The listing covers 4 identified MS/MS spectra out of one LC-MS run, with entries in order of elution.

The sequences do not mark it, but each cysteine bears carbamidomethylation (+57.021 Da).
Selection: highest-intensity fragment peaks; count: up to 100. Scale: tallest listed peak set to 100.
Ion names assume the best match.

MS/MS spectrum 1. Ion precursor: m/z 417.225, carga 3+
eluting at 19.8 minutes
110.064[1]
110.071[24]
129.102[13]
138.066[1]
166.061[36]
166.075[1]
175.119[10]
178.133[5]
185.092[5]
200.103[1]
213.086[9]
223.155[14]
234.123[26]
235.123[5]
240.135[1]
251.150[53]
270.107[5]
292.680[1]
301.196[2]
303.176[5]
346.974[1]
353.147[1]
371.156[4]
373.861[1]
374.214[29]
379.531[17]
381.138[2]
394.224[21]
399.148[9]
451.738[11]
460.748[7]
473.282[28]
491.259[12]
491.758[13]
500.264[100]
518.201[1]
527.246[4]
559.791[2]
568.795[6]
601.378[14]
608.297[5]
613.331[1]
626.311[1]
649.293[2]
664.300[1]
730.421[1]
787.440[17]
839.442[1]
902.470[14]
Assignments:
175.119 → y1 +R
303.176 → y2 +Q
374.214 → y3 +A
473.282 → y4 +V
601.378 → y5 +K
730.421 → y6 +E
787.440 → y7 +G
394.224 → y7²⁺
902.470 → y8 +D
451.738 → y8²⁺
500.264 → y9²⁺ +P
568.795 → y10²⁺ +H
379.531 → y10³⁺
251.150 → b2 +IH
649.293 → b6
292.680 → y5-NH3²⁺
491.259 → y9-H2O²⁺
559.791 → y10-H2O²⁺
223.155 → a2
185.092 → int PD-CO
200.103 → int AQ
213.086 → int PD
270.107 → int PDG
399.148 → int PDGE
527.246 → int PDGEK
626.311 → int PDGEKV
110.071 → imm(H)
491.758 → y9-H2O²⁺ isotope
Best hit: IHPDGEKVAQR
Assignment confidence: 0.99
Other candidates: none in contention
PTMs: none
Chemical formula: C53H88N18O17
Intensity explained: 78%
Protein: Tubulinyl-Tyr carboxypeptidase 1 (VASH1, Q7L8A9)
Observed mass: 1248.653 Da

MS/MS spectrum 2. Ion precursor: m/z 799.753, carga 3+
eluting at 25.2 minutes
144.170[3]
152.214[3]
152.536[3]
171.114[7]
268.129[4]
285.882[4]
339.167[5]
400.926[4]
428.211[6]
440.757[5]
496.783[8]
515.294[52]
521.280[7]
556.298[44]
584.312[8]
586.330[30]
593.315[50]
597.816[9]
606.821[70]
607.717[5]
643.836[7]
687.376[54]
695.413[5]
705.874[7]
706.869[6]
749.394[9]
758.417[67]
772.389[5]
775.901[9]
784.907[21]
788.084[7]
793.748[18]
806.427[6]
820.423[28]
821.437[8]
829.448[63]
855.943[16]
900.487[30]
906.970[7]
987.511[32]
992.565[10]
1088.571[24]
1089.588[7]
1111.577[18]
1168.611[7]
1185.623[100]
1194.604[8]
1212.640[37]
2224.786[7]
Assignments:
515.294 → y5
586.330 → y6 +A
687.376 → y7 +T
758.417 → y8 +A
829.448 → y9 +A
900.487 → y10 +A
987.511 → y11 +S
1088.571 → y12 +T
1185.623 → y13 +P
593.315 → y13²⁺
643.836 → y14²⁺ +T
695.413 → b8
1111.577 → b14
556.298 → b14²⁺
1212.640 → b15 +T
606.821 → b15²⁺
705.874 → b17²⁺ +PT
749.394 → b18²⁺ +S
784.907 → b19²⁺ +A
820.423 → b20²⁺ +A
855.943 → b21²⁺ +A
1168.611 → y13-NH3
584.312 → y13-H2O²⁺
597.816 → b15-H2O²⁺
775.901 → b19-H2O²⁺
793.748 → parent-H2O³⁺
171.114 → int VA
428.211 → int PTSAA
Best hit: PGGKKVAGGGSSGATPTSAAATAPSGVR
Assignment confidence: 0.90
Other candidates: none in contention
PTMs: none
Chemical formula: C99H169N33O36
Intensity explained: 87%
Protein: Tubulinyl-Tyr carboxypeptidase 1 (VASH1, Q7L8A9)
Observed mass: 2396.237 Da

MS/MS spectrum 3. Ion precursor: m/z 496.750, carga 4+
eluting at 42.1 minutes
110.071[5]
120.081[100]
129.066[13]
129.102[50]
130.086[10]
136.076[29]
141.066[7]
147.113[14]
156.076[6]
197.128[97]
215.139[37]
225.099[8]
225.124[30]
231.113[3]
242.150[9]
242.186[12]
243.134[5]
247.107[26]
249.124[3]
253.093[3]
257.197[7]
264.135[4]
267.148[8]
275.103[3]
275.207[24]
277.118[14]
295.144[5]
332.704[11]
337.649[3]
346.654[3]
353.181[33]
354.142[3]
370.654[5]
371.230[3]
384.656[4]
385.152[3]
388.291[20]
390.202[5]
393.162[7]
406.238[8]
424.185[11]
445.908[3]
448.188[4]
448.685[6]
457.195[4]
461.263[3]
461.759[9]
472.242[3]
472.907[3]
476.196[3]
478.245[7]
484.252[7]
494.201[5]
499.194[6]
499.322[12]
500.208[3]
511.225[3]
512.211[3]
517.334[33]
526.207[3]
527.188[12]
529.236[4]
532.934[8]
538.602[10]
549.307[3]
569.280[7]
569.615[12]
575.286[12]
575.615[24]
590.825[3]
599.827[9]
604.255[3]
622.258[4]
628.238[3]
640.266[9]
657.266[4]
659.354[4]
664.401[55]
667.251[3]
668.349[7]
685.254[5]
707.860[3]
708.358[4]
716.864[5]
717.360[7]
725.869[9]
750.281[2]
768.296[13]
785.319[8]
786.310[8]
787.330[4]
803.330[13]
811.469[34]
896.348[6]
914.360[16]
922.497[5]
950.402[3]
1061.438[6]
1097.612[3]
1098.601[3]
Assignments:
147.113 → y1 +K
275.207 → y2 +K
388.291 → y3 +I
517.334 → y4 +E
664.401 → y5 +F
332.704 → y5²⁺
811.469 → y6 +F
406.238 → y6²⁺
549.307 → y9²⁺ +GTQ
599.827 → y10²⁺ +T
668.349 → y11²⁺ +H
445.908 → y11³⁺
725.869 → y12²⁺ +N[+0.9840]
484.252 → y12³⁺
538.602 → y13³⁺ +Y
243.134 → b2 +EL
129.102 → y1-H2O
130.086 → y1-NH3
257.197 → y2-H2O
499.322 → y4-H2O
922.497 → y7-NH3
461.263 → y7-H2O²⁺
461.759 → y7-NH3²⁺
590.825 → y10-H2O²⁺
659.354 → y11-H2O²⁺
716.864 → y12-H2O²⁺
717.360 → y12-NH3²⁺
225.124 → b2-H2O
353.181 → b3-H2O
215.139 → a2
225.099 → int N[+0.9840]H-CO
242.150 → int LQ
242.186 → int IK
249.124 → int FE-CO
253.093 → int N[+0.9840]H
267.148 → int FF-CO
277.118 → int FE
295.144 → int FF
354.142 → int N[+0.9840]HT
371.230 → int EIK
390.202 → int FEI
424.185 → int FFE
110.071 → imm(H)
120.081 → imm(F)
136.076 → imm(Y)
Best hit: ELQYN[+0.9840]HTGTQFFEIKK
Assignment confidence: 0.98
Other candidates: none in contention
PTMs: deamidation on N5
Chemical formula: C91H134N22O28
Intensity explained: 61%
Protein: Tubulinyl-Tyr carboxypeptidase 1 (VASH1, Q7L8A9)
Observed mass: 1982.971 Da

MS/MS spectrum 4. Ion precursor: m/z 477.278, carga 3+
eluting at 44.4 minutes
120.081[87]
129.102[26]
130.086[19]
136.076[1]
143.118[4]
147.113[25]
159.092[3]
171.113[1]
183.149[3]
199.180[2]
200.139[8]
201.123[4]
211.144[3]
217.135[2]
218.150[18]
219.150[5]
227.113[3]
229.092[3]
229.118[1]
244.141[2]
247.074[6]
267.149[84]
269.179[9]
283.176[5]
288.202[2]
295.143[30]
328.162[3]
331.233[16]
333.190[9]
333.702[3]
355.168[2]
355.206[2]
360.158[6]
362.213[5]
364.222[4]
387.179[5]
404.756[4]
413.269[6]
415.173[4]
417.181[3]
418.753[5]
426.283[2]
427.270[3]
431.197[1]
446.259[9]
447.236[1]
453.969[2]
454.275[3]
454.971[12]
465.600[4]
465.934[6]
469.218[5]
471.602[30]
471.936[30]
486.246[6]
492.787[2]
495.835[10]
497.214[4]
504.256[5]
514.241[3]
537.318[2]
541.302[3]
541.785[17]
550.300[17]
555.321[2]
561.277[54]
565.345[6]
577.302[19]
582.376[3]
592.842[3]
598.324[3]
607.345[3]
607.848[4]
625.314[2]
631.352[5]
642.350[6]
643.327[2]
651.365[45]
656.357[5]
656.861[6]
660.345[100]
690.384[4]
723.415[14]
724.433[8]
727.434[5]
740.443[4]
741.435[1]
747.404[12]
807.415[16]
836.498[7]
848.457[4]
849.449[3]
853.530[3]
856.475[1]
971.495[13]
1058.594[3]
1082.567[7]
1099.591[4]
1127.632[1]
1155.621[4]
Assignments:
147.113 → y1 +K
218.150 → y2 +A
331.233 → y3 +L
446.259 → y4 +D
577.302 → y5 +M
690.384 → y6 +L
747.404 → y7 +G
848.457 → y8 +T
1058.594 → y10 +PL
607.848 → y11²⁺ +R
651.365 → y12²⁺ +S
582.376 → b5
740.443 → b7 +TG
853.530 → b8 +L
427.270 → b8²⁺
492.787 → b9²⁺ +M
1099.591 → b10 +D
550.300 → b10²⁺
642.350 → b12²⁺ +LA
129.102 → y1-H2O
130.086 → y1-NH3
200.139 → y2-H2O
201.123 → y2-NH3
355.206 → b3-NH3
565.345 → b5-NH3
283.176 → b5-NH3²⁺
333.702 → b6-NH3²⁺
723.415 → b7-NH3
362.213 → b7-NH3²⁺
836.498 → b8-NH3
418.753 → b8-NH3²⁺
1082.567 → b10-NH3
541.302 → b10-H2O²⁺
541.785 → b10-NH3²⁺
598.324 → b11-NH3²⁺
471.602 → parent-NH3³⁺
360.158 → int LMD
417.181 → int GLMD
431.197 → int MDLA
454.275 → int SRPL
471.936 → parent-NH3³⁺ isotope
Best hit: KSRPLTGLMDLAK
Assignment confidence: 0.99
Other candidates: none in contention
PTMs: none
Chemical formula: C62H112N18O18S
Intensity explained: 41%
Protein: Tubulinyl-Tyr carboxypeptidase 1 (VASH1, Q7L8A9)
Observed mass: 1428.812 Da

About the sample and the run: Taxonomy: Homo sapiens. Proteolysis: trypsin. Fragmentation was done with HCD.